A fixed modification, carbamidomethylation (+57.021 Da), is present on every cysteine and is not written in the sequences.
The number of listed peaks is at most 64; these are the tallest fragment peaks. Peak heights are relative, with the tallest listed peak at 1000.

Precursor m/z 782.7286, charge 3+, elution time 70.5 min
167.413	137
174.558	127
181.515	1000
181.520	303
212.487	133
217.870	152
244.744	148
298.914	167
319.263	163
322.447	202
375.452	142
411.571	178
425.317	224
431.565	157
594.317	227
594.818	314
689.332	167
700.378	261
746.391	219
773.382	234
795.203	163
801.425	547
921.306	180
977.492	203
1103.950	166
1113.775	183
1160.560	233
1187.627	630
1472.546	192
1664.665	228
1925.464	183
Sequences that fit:
1. GREPLFTPCTPLGCMVLLER	60%
Neutral mass: 2345.164 Da
Assigned peaks:
y10(2+): 594.32
y10(2+)+i: 594.82
b6: 700.38
y13(2+): 773.38
b7: 801.43
y8: 977.49
y10: 1187.63

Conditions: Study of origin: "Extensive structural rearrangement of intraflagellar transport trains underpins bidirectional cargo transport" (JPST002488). The material is from Chlamydomonas reinhardtii. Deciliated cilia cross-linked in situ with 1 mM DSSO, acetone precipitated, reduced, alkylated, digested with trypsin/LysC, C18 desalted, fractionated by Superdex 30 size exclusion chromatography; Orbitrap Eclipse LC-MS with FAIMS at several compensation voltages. Protein digestion was performed with trypsin. For these measurements the instrument was Orbitrap Eclipse.